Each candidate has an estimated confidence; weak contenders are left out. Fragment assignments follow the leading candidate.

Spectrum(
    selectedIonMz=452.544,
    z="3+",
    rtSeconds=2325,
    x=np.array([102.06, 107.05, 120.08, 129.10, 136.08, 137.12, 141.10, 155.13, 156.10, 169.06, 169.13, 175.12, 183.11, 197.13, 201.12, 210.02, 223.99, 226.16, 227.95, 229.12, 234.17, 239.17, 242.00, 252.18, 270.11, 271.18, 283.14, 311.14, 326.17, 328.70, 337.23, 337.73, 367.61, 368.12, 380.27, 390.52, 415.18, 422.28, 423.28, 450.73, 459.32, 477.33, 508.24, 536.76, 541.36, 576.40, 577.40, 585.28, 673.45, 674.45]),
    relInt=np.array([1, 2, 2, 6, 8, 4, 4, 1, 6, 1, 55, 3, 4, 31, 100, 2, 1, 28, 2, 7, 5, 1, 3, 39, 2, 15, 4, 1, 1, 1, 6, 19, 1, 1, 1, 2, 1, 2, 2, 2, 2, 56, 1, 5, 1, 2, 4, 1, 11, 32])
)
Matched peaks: 271.18 y4++; 536.76 y9++; 175.12 y1; 390.52 y10+++; 450.73 y7++; 102.06 a1; 328.70 y5++; 585.28 y10++; 541.36 y4; 508.24 y8++; 169.06 b2-H2O
Top hit: EGPGDEDDPLRR - fairly high, 90%
Calculated mass: 1354.6113 Da; Intensity explained: 7%

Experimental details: Origin (species): Rattus norvegicus. Sample details: strain: Wistar; material: cerebrospinal fluid extracellular vesicles; extract: size-exclusion EV isolation, RIPA lysis, tryptic digest. Protein digestion was performed with trypsin. The experiment used Q Exactive HF-X as its mass spectrometer.